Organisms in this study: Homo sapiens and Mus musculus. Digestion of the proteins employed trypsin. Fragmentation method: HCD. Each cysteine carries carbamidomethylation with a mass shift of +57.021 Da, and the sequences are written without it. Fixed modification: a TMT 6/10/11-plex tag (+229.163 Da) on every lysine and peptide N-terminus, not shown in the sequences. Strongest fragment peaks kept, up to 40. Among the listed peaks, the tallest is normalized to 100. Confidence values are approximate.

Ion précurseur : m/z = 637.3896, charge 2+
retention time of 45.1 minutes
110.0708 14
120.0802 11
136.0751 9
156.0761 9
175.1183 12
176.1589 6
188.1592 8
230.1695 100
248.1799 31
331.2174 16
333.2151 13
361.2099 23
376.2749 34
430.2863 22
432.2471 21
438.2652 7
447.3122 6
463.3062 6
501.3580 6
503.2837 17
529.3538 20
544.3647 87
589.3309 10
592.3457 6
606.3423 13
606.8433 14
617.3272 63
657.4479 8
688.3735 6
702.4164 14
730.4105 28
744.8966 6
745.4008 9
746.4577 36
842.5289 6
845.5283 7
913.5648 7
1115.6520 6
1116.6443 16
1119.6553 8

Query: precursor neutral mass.
Neutral mass = 2 × (m/z − 1.00728) = 1272.765 Da.

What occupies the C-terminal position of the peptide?
Residue: lysine (K).

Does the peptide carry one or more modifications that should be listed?
None to report.

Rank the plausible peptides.
1. MAANIPAK (99%)

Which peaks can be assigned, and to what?
tag ion 230.1695, a1 333.2151, b1 361.2099, y1 376.2749, y2-17 430.2863, b2 432.2471, y2 447.3122, b3 503.2837, y3 544.3647, a4 589.3309, b4 617.3272, y4 657.4479, a5 702.4164, b5 730.4105, y6 842.5289, y7 913.5648